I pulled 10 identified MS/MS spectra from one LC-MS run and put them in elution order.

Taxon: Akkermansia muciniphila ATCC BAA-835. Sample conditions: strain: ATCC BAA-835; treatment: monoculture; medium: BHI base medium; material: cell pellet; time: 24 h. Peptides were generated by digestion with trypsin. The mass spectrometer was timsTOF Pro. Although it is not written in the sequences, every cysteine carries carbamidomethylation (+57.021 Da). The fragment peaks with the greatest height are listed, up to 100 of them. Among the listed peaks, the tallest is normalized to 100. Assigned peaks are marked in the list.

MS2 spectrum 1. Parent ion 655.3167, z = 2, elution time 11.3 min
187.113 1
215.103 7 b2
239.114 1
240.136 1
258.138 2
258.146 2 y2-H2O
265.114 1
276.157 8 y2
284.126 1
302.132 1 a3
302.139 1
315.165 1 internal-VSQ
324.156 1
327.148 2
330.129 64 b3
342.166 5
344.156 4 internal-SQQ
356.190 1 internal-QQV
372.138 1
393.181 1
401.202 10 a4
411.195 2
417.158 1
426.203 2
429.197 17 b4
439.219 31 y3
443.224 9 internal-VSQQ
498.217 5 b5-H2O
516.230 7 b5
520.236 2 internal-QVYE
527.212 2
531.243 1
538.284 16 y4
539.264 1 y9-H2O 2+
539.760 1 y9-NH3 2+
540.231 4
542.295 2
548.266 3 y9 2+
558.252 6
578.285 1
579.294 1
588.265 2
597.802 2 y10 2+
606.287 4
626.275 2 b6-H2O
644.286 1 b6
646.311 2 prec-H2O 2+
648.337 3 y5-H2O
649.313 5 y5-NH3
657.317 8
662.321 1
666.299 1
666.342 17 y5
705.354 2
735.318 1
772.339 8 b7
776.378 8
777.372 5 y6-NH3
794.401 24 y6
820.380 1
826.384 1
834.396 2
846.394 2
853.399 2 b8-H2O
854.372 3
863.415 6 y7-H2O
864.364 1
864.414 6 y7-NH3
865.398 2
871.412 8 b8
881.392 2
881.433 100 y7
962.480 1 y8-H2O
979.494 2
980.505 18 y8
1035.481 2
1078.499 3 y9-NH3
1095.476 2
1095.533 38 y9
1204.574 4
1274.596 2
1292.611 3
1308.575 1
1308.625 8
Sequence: DVDVSQQVYEK (0.99)
Modifications: none
Bonds covered: 9 of 10
Protein match: Lysine--tRNA ligase (lysS, B2UQ97)

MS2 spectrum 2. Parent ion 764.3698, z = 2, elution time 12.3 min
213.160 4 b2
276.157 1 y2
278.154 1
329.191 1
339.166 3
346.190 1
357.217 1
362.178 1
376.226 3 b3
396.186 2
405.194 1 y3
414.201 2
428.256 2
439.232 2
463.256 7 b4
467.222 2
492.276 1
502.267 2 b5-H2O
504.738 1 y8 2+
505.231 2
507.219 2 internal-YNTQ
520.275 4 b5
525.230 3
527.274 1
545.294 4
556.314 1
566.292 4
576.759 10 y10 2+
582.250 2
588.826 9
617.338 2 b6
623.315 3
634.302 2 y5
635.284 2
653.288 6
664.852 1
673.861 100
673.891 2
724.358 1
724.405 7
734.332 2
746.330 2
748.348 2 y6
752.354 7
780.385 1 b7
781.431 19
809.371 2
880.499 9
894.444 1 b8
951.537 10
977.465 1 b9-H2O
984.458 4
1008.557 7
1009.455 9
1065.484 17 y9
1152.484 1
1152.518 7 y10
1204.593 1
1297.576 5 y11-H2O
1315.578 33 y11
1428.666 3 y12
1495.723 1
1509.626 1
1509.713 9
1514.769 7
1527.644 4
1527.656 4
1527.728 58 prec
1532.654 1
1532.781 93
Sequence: VLYSGPYNTQEEK (0.99)
Modifications: none
Bonds covered: 10 of 12
Protein match: PDZ/DHR/GLGF domain protein (Amuc_1844, B2UN50)

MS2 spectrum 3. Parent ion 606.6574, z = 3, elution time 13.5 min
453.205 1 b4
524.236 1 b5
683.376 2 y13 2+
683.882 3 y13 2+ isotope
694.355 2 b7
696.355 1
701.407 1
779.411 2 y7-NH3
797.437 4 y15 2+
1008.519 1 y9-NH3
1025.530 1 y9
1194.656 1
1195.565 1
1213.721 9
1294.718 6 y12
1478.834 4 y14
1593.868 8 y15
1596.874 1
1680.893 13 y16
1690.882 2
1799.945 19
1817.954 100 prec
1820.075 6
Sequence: HSDLAGLVTQPDRPVGR (0.90)
Modifications: none
Bonds covered: 7 of 16
Protein match: Methionyl-tRNA formyltransferase (fmt, B2UQR9)

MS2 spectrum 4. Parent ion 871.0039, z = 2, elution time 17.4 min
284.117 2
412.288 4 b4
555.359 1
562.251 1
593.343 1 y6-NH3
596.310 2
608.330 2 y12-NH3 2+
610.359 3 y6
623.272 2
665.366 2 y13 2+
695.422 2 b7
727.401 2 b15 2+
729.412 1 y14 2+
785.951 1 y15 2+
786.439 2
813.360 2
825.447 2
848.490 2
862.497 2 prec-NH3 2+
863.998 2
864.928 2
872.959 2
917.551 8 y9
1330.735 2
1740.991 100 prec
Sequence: GLLKPGEEPPLPPGAIR (0.90)
Modifications: none
Bonds covered: 7 of 16
Protein match: Thioredoxin domain-containing protein (Amuc_1484, B2UL33)

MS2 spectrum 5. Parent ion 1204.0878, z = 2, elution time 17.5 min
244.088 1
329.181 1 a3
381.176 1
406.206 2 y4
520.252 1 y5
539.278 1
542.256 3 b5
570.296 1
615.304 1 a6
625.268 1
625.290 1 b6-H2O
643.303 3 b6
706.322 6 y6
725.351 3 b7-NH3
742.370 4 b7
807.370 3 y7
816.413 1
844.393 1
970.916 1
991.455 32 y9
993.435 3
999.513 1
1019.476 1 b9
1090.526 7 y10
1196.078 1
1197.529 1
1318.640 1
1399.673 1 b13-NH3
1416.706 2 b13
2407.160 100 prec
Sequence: IENGQTVNYQAVVPSTWNSSGR (0.90)
Modifications: none
Bonds covered: 10 of 21
Protein match: Nickel-dependent hydrogenase large subunit (Amuc_2129, B2UPR0)

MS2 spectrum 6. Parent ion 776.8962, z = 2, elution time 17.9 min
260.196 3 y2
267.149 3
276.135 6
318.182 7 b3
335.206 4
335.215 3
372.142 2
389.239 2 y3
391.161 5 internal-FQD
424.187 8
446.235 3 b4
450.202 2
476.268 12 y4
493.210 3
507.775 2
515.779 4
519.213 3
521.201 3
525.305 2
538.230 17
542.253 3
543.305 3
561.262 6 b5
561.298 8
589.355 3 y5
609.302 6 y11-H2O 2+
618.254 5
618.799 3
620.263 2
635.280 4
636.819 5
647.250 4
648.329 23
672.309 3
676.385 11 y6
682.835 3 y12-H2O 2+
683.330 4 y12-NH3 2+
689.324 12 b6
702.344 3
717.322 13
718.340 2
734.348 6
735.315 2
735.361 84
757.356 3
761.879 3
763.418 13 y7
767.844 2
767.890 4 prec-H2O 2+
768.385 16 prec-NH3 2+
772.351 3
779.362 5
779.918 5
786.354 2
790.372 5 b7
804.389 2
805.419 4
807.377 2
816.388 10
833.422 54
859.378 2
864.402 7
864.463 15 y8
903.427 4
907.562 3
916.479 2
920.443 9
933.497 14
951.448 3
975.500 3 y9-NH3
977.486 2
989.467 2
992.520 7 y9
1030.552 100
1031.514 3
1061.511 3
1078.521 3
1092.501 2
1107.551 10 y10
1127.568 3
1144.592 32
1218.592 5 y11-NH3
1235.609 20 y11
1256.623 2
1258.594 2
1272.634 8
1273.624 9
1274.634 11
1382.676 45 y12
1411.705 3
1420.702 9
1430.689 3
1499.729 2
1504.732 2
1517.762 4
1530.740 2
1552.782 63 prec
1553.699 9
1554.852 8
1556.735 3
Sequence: GLFQDQTSSLSEIK (0.99)
Modifications: none
Bonds covered: 11 of 13
Protein match: Uncharacterized protein (Amuc_1272, B2URL2)

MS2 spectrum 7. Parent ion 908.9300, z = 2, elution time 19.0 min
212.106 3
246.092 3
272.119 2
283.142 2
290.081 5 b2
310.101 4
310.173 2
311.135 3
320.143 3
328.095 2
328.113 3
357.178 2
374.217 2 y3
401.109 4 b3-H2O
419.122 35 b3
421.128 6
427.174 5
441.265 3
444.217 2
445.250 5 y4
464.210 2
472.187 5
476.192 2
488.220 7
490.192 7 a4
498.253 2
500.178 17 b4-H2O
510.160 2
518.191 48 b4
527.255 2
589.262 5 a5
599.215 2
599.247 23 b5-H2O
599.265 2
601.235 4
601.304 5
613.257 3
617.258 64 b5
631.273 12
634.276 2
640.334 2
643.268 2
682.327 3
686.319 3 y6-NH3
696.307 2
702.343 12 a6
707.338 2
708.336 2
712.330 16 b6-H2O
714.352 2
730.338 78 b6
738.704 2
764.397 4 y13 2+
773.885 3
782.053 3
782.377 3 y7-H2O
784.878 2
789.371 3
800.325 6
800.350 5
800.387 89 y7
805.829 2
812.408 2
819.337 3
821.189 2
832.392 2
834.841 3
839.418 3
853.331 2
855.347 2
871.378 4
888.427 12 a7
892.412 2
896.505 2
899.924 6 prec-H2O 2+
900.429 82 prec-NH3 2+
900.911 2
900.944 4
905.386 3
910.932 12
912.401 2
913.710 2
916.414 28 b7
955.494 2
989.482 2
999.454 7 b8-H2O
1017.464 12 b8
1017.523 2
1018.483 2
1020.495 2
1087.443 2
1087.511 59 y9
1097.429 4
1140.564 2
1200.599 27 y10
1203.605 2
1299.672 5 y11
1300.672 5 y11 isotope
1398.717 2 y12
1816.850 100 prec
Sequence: ECEVVLWTPEEAQAR (0.99)
Modifications: only the fixed ones
Bonds covered: 9 of 14
Protein match: Glycerol-3-phosphate dehydrogenase [NAD(P)+] (gpsA, B2UQ94)

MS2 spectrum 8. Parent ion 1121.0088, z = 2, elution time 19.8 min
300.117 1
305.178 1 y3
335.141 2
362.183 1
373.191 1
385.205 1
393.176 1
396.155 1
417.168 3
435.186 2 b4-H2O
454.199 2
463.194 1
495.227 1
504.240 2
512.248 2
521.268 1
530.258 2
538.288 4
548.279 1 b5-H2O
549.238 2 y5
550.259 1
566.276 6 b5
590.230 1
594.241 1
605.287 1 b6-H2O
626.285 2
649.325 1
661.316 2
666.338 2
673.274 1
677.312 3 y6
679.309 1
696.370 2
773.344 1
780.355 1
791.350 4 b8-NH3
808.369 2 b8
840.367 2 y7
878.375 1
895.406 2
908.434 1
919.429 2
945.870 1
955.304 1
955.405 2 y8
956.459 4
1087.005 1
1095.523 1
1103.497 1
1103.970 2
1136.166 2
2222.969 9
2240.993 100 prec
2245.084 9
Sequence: YSTTLGANFSMIDYQEDSAK (0.85); none of these (0.15)
Modifications: none
Bonds covered: 7 of 19
Protein match: Uncharacterized protein (Amuc_1412, B2UKW2)

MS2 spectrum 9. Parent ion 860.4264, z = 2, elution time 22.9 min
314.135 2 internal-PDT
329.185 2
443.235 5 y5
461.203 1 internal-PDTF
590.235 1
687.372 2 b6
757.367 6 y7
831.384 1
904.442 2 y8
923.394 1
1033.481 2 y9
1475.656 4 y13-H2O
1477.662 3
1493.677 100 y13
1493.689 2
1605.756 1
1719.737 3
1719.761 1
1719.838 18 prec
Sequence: IIPDTFEFWQGGPGR (0.90)
Modifications: none
Bonds covered: 5 of 14
Protein match: Pyridoxamine 5'-phosphate oxidase (Amuc_1262, B2URK2)

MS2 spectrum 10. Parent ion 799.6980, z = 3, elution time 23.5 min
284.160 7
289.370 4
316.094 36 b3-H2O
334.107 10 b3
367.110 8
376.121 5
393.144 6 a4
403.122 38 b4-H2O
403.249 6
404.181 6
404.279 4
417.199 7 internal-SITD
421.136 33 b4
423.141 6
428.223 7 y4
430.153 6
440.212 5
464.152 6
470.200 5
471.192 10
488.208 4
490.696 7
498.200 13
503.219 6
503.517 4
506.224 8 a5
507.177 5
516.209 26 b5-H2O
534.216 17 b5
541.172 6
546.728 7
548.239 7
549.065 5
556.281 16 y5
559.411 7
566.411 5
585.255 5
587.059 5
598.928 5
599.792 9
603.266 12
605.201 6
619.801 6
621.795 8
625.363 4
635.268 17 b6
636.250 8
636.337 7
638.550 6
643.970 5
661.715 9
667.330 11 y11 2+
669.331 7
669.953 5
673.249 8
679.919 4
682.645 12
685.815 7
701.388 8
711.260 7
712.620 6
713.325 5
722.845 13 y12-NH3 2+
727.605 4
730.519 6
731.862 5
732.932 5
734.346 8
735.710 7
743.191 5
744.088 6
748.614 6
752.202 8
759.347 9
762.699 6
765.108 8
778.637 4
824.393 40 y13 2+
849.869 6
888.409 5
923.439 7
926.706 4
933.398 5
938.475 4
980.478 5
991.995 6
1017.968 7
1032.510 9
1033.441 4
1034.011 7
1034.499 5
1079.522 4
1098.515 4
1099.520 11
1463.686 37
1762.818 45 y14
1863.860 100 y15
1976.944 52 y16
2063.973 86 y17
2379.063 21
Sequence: DSMSITDWQPFQYLEQHGSK (0.90)
Modifications: none
Bonds covered: 8 of 19
Protein match: Peptidase M16 domain protein (Amuc_0576, B2UPD6)